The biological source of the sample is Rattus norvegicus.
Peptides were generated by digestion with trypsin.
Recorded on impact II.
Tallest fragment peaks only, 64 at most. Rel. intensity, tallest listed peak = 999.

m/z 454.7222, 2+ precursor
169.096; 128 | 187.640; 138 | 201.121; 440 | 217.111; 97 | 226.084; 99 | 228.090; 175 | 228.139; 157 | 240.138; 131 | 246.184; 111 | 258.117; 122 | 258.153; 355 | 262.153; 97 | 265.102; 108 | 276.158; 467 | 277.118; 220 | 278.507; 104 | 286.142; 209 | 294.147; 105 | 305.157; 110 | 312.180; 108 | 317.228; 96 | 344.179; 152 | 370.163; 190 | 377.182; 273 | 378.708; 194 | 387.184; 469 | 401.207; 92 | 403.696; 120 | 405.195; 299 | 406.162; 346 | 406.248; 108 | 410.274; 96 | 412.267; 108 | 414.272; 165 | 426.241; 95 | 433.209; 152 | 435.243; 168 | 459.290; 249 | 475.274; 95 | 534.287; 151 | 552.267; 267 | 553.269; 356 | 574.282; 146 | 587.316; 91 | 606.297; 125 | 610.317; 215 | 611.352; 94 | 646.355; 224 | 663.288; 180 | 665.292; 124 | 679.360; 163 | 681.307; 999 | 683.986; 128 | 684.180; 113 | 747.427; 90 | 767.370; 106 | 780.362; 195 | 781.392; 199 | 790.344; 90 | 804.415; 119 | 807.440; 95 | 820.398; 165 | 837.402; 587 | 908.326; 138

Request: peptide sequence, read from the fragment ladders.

The precursor ion at m/z 454.7222 carries charge 2+, so its neutral mass is 907.430 Da.

y-ion ladder, read starting at the C-terminus, from H2O plus a proton (19.018):
y2 276.158: +257.140 = perhaps E + K, or R + T (order unknown)
y3 405.195: +129.037 = E
y4 552.267: +147.072 = F
y5 681.307: +129.040 = E
y6 780.362: +99.055 = V
y7 837.402: +57.040 = G
Remainder from the last y ion to MH+: 71.04 = A

So far the sequence reads AGVEFE<257.140>, with masses in place of the unread parts.

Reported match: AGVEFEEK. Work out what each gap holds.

257.140: EK, 257.138 by calculation
Its calculated mass is 907.429 Da, and the precursor gives 907.430.

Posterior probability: 99%
Interpreted peaks: 276.158 is y2 | 286.142 is int GVE | 387.184 is y3-H2O | 405.195 is y3 | 406.162 is int EFE | 433.209 is int GVEF | 552.267 is y4 | 663.288 is y5-H2O | 681.307 is y5 | 780.362 is y6 | 837.402 is y7